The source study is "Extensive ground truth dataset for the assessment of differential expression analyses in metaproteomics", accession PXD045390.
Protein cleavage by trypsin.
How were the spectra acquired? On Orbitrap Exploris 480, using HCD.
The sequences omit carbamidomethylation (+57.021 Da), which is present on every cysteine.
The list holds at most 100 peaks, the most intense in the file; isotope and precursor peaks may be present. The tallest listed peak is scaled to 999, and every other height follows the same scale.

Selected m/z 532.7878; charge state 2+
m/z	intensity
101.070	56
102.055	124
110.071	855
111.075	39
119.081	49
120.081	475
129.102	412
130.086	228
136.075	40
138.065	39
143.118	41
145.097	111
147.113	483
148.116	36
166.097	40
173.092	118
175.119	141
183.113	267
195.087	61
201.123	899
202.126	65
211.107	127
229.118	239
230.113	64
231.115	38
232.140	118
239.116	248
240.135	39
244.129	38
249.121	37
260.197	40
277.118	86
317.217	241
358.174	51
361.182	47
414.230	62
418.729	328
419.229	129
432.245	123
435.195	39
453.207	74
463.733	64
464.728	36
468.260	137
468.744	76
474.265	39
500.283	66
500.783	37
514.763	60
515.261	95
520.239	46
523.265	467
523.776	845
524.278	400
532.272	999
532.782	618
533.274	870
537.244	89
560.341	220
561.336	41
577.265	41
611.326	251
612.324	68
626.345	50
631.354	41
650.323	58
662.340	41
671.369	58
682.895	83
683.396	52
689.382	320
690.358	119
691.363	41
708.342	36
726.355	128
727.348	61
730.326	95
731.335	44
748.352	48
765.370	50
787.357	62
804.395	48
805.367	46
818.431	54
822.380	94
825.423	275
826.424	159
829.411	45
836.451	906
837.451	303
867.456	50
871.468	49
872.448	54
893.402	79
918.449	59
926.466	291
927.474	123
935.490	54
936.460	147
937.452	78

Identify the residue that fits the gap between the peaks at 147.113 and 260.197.
Spacing 113.084 -> leucine or isoleucine (L/I), residue mass 113.084.

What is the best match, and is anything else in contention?
EVFEKDGIK, probability 0.99

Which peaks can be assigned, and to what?
836.451,y7
201.123,a2
523.776,precursor-18^2+
532.782,precursor^2+
147.113,y1
120.081,Imm-F
129.102,y1-18
524.278,precursor-18^2+ isotope
418.729,y7^2+
689.382,y6
837.451,y7 isotope
317.217,y3
229.118,b2
130.086,y1-17
560.341,y5
468.260,y8^2+
419.229,y7^2+ isotope
211.107,b2-18
102.055,a1
432.245,y4
277.118,int FE
202.126,a2 isotope
414.230,y4-18
787.357,b7-18
918.449,b8
671.369,y6-18
358.174,b3-18
748.352,b6
520.239,int FEKD
805.367,b7
260.197,y2
244.129,int KD
249.121,int FE-28
148.116,y1 isotope

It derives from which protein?
UDP-N-acetylenolpyruvoylglucosamine reductase (murB, Q1ME35, Rhizobium johnstonii), residues 290 to 298; the same sequence is also encoded elsewhere (other genes: 1).

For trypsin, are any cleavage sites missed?
1, C-terminal to K5.